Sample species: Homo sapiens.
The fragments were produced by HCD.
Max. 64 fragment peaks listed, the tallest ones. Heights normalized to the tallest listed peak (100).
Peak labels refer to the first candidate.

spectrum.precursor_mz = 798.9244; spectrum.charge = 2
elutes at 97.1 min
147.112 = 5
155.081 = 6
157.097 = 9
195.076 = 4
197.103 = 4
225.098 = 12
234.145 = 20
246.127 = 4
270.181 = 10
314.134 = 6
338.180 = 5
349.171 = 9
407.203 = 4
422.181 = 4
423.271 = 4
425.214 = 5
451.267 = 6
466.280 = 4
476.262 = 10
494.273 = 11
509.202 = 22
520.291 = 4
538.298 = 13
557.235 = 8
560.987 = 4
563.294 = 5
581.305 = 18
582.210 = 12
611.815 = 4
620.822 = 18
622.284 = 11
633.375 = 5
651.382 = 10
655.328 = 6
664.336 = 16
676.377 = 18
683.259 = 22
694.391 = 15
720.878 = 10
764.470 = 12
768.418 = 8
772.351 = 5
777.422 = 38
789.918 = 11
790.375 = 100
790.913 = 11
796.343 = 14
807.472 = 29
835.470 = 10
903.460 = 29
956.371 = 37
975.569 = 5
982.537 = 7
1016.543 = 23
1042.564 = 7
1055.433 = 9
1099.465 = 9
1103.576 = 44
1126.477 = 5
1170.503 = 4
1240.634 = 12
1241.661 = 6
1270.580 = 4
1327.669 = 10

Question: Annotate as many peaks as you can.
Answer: 147.11 (y1 +K), 234.15 (y2 +S), 349.17 (y3 +D), 509.20 (y4 +C(cam)), 622.28 (y5 +L), 790.38 (y7 +PA), 903.46 (y8 +L), 1016.54 (y9 +L), 1103.58 (y10 +S), 1240.63 (y11 +H), 620.82 (y11++), 1327.67 (y12 +S), 664.34 (y12++), 720.88 (y13++ +L), 157.10 (b1 +(carb)-L), 270.18 (b2 +L), 494.27 (b4 +SH), 581.31 (b5 +S), 694.39 (b6 +L), 807.47 (b7 +L), 975.57 (b9 +PA), 611.82 (y11-H2O++), 655.33 (y12-H2O++), 476.26 (b4-H2O), 563.29 (b5-H2O), 676.38 (b6-H2O), 466.28 (a4), 789.92 (prec-H2O++), 197.10 (internal SH-CO), 225.10 (internal SH), 338.18 (internal LSH), 425.21 (internal LSHS), 451.27 (internal HSLL), 557.24 (internal PALC(cam)D)

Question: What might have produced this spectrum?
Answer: (carb)-LLSHSLLPALC(cam)DSK [firm, 99%]

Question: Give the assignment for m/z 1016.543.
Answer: The peak at m/z 1016.543 is the ion y9, which here means the last 9 residues (LLPALCDSK), charge 1+.

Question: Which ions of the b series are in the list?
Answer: b1, b2, b4, b5, b6, b7 and b9.

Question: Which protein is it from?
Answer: DNA repair nuclease/redox regulator APEX1 (APEX1, P27695), residues 286 to 299.

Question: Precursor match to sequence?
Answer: +0.1 ppm, based on a calculated m/z of 798.9243.